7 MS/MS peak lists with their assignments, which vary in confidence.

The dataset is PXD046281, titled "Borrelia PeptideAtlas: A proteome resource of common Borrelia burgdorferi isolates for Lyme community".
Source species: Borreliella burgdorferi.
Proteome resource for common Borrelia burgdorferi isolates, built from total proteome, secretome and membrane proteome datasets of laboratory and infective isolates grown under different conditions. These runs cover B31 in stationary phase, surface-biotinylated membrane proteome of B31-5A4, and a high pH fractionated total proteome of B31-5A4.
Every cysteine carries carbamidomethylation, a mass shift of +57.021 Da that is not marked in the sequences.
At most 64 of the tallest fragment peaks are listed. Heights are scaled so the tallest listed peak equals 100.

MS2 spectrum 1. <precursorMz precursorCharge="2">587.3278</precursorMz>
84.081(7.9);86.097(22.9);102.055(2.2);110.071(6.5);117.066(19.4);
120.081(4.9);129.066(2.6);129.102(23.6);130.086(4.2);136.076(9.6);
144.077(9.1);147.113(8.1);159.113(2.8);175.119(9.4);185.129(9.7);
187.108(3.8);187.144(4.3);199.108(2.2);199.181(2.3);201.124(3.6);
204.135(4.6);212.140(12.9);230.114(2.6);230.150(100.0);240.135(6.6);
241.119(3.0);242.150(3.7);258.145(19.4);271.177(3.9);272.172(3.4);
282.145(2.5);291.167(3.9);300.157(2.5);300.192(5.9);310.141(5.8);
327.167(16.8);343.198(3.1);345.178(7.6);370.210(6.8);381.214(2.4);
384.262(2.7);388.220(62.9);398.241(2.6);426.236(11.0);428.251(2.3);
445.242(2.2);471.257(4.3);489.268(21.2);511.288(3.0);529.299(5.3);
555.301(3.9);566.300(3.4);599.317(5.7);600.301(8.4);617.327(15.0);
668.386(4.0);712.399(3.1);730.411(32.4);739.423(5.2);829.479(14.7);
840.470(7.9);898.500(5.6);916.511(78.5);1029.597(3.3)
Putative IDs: no peptide assigned
Observed mass: 1172.641 Da

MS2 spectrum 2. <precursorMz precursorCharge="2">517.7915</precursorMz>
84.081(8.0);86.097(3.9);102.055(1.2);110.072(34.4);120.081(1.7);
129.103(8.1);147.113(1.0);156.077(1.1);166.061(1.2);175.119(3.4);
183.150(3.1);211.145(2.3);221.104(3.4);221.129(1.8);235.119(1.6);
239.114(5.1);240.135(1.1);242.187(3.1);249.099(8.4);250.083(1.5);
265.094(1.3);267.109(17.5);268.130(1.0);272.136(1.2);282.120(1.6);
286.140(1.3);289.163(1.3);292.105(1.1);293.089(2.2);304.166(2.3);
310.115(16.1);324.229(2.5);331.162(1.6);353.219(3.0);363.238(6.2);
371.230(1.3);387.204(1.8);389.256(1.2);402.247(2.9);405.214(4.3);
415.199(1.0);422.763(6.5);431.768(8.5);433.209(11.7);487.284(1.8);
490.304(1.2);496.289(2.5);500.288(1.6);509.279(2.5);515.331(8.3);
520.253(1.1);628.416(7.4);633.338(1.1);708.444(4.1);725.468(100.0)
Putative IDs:
  [Acetyl]-EHPILLNR as its M+1 isotope 90%
Observed mass: 1033.568 Da (M+1 peak)
Assignments:
84.081(8.0) "none";86.097(3.9) "imm L/I";102.055(1.2) "imm E";110.072(34.4) "imm H";120.081(1.7) "none";
129.103(8.1) "none";147.113(1.0) "none";156.077(1.1) "none";166.061(1.2) "none";175.119(3.4) "y1";
183.150(3.1) "int(PI-CO)";211.145(2.3) "int(PI)";221.104(3.4) "none";221.129(1.8) "none";235.119(1.6) "int(HP)";
239.114(5.1) "none";240.135(1.1) "none";242.187(3.1) "none";249.099(8.4) "none";250.083(1.5) "none";
265.094(1.3) "none";267.109(17.5) "none";268.130(1.0) "none";272.136(1.2) "y2-NH3";282.120(1.6) "none";
286.140(1.3) "none";289.163(1.3) "y2";292.105(1.1) "none";293.089(2.2) "none";304.166(2.3) "none";
310.115(16.1) "none";324.229(2.5) "int(PIL)";331.162(1.6) "none";353.219(3.0) "none";363.238(6.2) "y6 2+";
371.230(1.3) "none";387.204(1.8) "none";389.256(1.2) "none";402.247(2.9) "y3";405.214(4.3) "none";
415.199(1.0) "none";422.763(6.5) "none";431.768(8.5) "y7 2+";433.209(11.7) "none";487.284(1.8) "none";
490.304(1.2) "none";496.289(2.5) "none";500.288(1.6) "none";509.279(2.5) "none";515.331(8.3) "y4";
520.253(1.1) "none";628.416(7.4) "y5";633.338(1.1) "none";708.444(4.1) "y6-NH3";725.468(100.0) "y6"

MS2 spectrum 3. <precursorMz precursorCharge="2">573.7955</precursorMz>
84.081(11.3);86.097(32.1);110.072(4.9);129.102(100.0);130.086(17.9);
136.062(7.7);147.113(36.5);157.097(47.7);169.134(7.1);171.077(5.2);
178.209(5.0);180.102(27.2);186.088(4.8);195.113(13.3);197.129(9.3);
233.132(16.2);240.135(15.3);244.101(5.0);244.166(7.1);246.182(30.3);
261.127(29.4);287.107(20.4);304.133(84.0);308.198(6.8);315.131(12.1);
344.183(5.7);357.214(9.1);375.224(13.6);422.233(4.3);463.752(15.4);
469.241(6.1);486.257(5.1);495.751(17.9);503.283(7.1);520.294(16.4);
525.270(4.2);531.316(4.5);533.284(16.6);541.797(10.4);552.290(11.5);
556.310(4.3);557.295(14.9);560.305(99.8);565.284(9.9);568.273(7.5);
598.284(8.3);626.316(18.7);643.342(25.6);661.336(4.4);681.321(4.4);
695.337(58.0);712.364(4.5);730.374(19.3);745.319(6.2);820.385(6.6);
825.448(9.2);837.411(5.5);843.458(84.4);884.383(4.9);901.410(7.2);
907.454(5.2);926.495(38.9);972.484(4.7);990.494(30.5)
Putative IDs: none found
Observed mass: 1145.576 Da

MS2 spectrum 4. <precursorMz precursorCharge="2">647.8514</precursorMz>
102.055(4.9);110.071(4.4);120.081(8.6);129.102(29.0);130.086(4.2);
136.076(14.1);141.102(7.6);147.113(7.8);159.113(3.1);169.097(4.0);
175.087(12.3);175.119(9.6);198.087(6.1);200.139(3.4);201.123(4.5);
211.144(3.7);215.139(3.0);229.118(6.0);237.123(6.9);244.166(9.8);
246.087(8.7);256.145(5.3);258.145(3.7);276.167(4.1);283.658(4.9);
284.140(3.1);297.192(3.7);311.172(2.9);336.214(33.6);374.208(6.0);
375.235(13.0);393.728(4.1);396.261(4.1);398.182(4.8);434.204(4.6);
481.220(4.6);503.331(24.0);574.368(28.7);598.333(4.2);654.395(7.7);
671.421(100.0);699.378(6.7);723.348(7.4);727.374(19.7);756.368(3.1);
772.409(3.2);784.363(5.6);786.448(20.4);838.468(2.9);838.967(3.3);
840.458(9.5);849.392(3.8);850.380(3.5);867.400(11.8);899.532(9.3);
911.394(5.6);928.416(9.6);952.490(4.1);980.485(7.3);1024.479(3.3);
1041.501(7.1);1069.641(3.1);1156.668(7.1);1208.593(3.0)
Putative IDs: unassigned
Observed mass: 1293.688 Da

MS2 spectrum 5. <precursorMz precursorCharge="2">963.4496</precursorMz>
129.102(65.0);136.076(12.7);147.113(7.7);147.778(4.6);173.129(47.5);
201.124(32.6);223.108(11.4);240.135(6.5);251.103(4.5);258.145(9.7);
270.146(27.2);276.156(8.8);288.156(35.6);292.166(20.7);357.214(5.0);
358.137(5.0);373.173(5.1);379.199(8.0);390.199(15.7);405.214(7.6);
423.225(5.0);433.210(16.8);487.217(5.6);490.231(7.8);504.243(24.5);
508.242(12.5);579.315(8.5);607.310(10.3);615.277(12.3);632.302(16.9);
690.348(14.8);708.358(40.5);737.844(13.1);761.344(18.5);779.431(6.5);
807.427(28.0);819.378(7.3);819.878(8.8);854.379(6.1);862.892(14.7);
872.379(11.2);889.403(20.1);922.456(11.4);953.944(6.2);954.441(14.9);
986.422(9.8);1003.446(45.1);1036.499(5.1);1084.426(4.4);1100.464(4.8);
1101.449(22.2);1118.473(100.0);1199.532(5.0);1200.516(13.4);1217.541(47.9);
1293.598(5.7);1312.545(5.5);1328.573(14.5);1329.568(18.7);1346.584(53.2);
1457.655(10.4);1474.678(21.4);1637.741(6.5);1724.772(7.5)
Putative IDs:
  SISYKEVN[Deamidated]NQEQNNEK as its M+1 isotope 98%
Observed mass: 1924.885 Da (M+1 peak)
Assignments:
129.102(65.0) "y1-H2O";136.076(12.7) "imm Y";147.113(7.7) "y1";147.778(4.6) "none";173.129(47.5) "a2";
201.124(32.6) "b2";223.108(11.4) "int(SY-CO)";240.135(6.5) "none";251.103(4.5) "int(SY)";258.145(9.7) "y2-H2O";
270.146(27.2) "b3-H2O";276.156(8.8) "y2";288.156(35.6) "b3";292.166(20.7) "int(YK)";357.214(5.0) "int(KEV)";
358.137(5.0) "int(N[Deamidated]NQ)";373.173(5.1) "y3-NH3";379.199(8.0) "int(SYK)";390.199(15.7) "y3";405.214(7.6) "none";
423.225(5.0) "none";433.210(16.8) "b4-H2O";487.217(5.6) "y4-NH3";490.231(7.8) "none";504.243(24.5) "y4";
508.242(12.5) "int(SYKE)";579.315(8.5) "b5";607.310(10.3) "none";615.277(12.3) "y5-NH3";632.302(16.9) "y5";
690.348(14.8) "b6-H2O";708.358(40.5) "b6";737.844(13.1) "y12 2+";761.344(18.5) "y6";779.431(6.5) "a7";
807.427(28.0) "b7";819.378(7.3) "y13 2+";819.878(8.8) "y13 2+ isotope";854.379(6.1) "y14-NH3 2+";862.892(14.7) "y14 2+";
872.379(11.2) "y7-NH3";889.403(20.1) "y7";922.456(11.4) "b8";953.944(6.2) "parent-H2O 2+";954.441(14.9) "parent-NH3 2+";
986.422(9.8) "y8-NH3";1003.446(45.1) "y8";1036.499(5.1) "b9";1084.426(4.4) "none";1100.464(4.8) "y9-H2O";
1101.449(22.2) "y9-NH3";1118.473(100.0) "y9";1199.532(5.0) "y10-H2O";1200.516(13.4) "y10-NH3";1217.541(47.9) "y10";
1293.598(5.7) "b11";1312.545(5.5) "none";1328.573(14.5) "y11-H2O";1329.568(18.7) "y11-NH3";1346.584(53.2) "y11";
1457.655(10.4) "y12-NH3";1474.678(21.4) "y12";1637.741(6.5) "y13";1724.772(7.5) "y14"

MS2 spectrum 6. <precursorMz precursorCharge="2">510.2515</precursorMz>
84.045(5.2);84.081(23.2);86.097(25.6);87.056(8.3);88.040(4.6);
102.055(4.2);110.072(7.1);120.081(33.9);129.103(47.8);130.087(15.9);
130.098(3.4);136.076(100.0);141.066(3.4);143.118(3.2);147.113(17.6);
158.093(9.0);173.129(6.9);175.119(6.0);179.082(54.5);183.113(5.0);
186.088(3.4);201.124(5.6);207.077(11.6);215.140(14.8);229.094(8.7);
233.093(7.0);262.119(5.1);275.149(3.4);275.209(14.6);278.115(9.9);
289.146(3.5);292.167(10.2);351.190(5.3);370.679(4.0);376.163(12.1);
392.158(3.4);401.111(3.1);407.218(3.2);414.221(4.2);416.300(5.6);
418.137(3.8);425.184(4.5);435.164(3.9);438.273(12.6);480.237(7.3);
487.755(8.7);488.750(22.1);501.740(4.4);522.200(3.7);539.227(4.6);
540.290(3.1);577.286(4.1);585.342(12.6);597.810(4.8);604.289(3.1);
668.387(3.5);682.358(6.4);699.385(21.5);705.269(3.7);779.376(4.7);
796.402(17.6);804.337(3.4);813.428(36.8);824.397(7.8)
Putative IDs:
  [Acetyl]-YNNFYKK as its M+1 isotope 90%
Observed mass: 1018.488 Da (M+1 peak)
Assignments:
84.045(5.2) "none";84.081(23.2) "imm K-NH3";86.097(25.6) "none";87.056(8.3) "imm N";88.040(4.6) "none";
102.055(4.2) "none";110.072(7.1) "none";120.081(33.9) "imm F";129.103(47.8) "y1-H2O";130.087(15.9) "y1-NH3";
130.098(3.4) "none";136.076(100.0) "imm Y";141.066(3.4) "none";143.118(3.2) "none";147.113(17.6) "y1";
158.093(9.0) "none";173.129(6.9) "none";175.119(6.0) "none";179.082(54.5) "none";183.113(5.0) "none";
186.088(3.4) "none";201.124(5.6) "none";207.077(11.6) "none";215.140(14.8) "none";229.094(8.7) "none";
233.093(7.0) "none";262.119(5.1) "none";275.149(3.4) "none";275.209(14.6) "y2";278.115(9.9) "none";
289.146(3.5) "none";292.167(10.2) "none";351.190(5.3) "none";370.679(4.0) "none";376.163(12.1) "int(NNF)";
392.158(3.4) "none";401.111(3.1) "none";407.218(3.2) "y6 2+";414.221(4.2) "none";416.300(5.6) "none";
418.137(3.8) "none";425.184(4.5) "int(NFY)";435.164(3.9) "none";438.273(12.6) "y3";480.237(7.3) "none";
487.755(8.7) "none";488.750(22.1) "none";501.740(4.4) "none";522.200(3.7) "none";539.227(4.6) "int(NNFY)";
540.290(3.1) "none";577.286(4.1) "none";585.342(12.6) "y4";597.810(4.8) "none";604.289(3.1) "none";
668.387(3.5) "none";682.358(6.4) "y5-NH3";699.385(21.5) "y5";705.269(3.7) "none";779.376(4.7) "none";
796.402(17.6) "y6-NH3";804.337(3.4) "none";813.428(36.8) "y6";824.397(7.8) "none"

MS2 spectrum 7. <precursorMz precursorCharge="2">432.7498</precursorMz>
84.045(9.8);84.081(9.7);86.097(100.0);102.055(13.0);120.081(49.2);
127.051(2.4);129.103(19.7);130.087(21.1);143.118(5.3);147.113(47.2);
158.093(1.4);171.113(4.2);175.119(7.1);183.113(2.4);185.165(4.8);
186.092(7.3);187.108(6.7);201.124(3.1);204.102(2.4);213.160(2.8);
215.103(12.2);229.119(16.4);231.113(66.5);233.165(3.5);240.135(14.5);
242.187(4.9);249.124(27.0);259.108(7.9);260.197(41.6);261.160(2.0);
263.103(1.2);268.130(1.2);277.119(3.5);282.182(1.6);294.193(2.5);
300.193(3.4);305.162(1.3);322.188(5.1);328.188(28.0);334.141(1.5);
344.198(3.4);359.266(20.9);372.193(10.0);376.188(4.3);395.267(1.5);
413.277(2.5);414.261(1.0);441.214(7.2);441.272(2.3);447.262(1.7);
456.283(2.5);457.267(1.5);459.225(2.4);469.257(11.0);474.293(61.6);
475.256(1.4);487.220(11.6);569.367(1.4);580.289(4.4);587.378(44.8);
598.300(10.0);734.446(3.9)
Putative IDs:
  [Acetyl]-SFIDVIK as its M+1 isotope 99%
Observed mass: 863.485 Da (M+1 peak)
Assignments:
84.045(9.8) "none";84.081(9.7) "imm K-NH3";86.097(100.0) "imm L/I";102.055(13.0) "a1";120.081(49.2) "imm F";
127.051(2.4) "none";129.103(19.7) "y1-H2O";130.087(21.1) "y1-NH3";143.118(5.3) "none";147.113(47.2) "y1";
158.093(1.4) "none";171.113(4.2) "none";175.119(7.1) "none";183.113(2.4) "none";185.165(4.8) "int(VI-CO)";
186.092(7.3) "none";187.108(6.7) "int(DV-CO)";201.124(3.1) "int(ID-CO)";204.102(2.4) "none";213.160(2.8) "int(VI)";
215.103(12.2) "int(DV)";229.119(16.4) "int(ID)";231.113(66.5) "none";233.165(3.5) "int(FI-CO)";240.135(14.5) "none";
242.187(4.9) "y2-H2O";249.124(27.0) "a2";259.108(7.9) "b2-H2O";260.197(41.6) "y2";261.160(2.0) "int(FI)";
263.103(1.2) "none";268.130(1.2) "none";277.119(3.5) "b2";282.182(1.6) "none";294.193(2.5) "y5 2+";
300.193(3.4) "none";305.162(1.3) "none";322.188(5.1) "none";328.188(28.0) "int(IDV)";334.141(1.5) "none";
344.198(3.4) "none";359.266(20.9) "y3";372.193(10.0) "b3-H2O";376.188(4.3) "int(FID)";395.267(1.5) "none";
413.277(2.5) "none";414.261(1.0) "none";441.214(7.2) "none";441.272(2.3) "int(IDVI)";447.262(1.7) "none";
456.283(2.5) "y4-H2O";457.267(1.5) "y4-NH3";459.225(2.4) "none";469.257(11.0) "none";474.293(61.6) "y4";
475.256(1.4) "int(FIDV)";487.220(11.6) "b4-H2O";569.367(1.4) "y5-H2O";580.289(4.4) "none";587.378(44.8) "y5";
598.300(10.0) "none";734.446(3.9) "y6"